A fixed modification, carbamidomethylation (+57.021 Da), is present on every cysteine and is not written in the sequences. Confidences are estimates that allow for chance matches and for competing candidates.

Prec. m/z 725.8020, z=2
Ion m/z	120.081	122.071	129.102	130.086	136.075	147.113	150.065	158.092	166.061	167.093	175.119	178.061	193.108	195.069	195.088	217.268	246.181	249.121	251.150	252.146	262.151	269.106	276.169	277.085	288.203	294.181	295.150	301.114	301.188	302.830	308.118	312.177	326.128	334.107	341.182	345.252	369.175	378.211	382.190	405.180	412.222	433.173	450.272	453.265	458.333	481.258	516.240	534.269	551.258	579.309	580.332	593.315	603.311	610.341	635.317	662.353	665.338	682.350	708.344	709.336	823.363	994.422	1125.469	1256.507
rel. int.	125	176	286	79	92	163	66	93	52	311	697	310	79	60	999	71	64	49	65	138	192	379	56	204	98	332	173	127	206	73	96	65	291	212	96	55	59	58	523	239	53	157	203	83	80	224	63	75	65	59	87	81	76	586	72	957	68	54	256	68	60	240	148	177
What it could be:
#1 GHMMGNNNFGESR 0.99
Monoisotopic mass: 1449.5878 Da | Precursor error: +1.2 ppm | Protein: Periplasmic protein (cpxP, B4F156) | Protein positions: 63-75 | Organism: Proteus mirabilis
Assignments: 120.081 imm(F), 158.092 y1-NH3, 167.093 a2, 175.119 y1, 195.088 b2, 262.151 y2, 308.118 b3-H2O, 326.128 b3, 709.336 y6, 823.363 y7, 994.422 y9, 1125.469 y10, 1256.507 y11

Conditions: Species in the dataset: Candida albicans and Proteus mirabilis HI4320. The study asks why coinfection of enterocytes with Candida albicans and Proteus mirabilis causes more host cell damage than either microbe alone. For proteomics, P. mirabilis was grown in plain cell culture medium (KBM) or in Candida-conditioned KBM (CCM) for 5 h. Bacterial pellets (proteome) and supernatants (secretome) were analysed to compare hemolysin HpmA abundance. Recorded for this sample: strain: HI4320; medium: KBM cell culture medium; treatment: none (unconditioned medium); time: 5 h. The proteins were cleaved with trypsin. Note that the instrument was Q Exactive HF.